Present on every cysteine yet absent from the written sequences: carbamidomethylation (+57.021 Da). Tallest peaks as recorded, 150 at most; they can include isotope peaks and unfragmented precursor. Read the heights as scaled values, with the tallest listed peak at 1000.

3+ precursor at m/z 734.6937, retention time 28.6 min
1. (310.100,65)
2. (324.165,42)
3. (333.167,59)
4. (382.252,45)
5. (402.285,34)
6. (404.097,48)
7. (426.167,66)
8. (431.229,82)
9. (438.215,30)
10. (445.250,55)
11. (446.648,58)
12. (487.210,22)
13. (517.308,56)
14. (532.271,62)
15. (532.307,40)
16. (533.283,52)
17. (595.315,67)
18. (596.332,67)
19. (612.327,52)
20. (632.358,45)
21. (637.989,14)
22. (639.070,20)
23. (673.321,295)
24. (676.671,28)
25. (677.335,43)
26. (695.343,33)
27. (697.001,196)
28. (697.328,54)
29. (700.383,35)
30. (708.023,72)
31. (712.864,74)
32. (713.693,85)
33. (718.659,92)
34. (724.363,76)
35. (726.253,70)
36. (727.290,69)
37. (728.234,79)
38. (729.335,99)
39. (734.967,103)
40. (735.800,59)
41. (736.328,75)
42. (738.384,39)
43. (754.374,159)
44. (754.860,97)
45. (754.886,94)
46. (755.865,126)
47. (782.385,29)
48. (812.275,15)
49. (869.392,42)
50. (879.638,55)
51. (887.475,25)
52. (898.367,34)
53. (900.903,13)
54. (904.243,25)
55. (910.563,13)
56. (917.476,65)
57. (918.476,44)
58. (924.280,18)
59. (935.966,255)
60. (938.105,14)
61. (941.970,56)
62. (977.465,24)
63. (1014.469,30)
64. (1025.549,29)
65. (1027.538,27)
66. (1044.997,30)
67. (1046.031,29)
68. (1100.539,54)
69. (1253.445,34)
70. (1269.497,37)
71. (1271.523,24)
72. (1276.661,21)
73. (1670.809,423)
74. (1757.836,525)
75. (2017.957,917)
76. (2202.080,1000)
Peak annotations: 402.29 [y3], 517.31 [y4], 917.48 [y8], 595.32 [y11++], 1276.66 [y12], 754.37 [y15++], 1670.81 [y16], 1757.84 [y17], 935.97 [y18++], 2017.96 [y19], 673.32 [y19+++], 1045.00 [y20++], 697.00 [y20+++], 445.25 [b4], 532.27 [b5], 695.34 [b6], 782.39 [b7], 729.34 [b15++], 900.90 [b18++], 1014.47 [b20++], 1027.54 [y9-H2O], 677.34 [b6-H2O], 2202.08 [precursor], 918.48 [y8 isotope]
Proposed peptide: IAM[Oxidation]LSYSSGSSGKGDEVDKVR, 0.99
Mods: oxidation on M3
Elemental formula: C91H152N26O35S
Theoretical neutral mass: 2201.0634 Da
Mass error: -1.9 ppm
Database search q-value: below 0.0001
Taxon: Flavobacterium johnsoniae

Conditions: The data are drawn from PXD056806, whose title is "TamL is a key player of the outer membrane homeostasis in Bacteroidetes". The sample was obtained from Flavobacterium johnsoniae. Conditions of this sample: medium: CYE medium. The sample was digested using trypsin. Spectra from timsTOF Pro.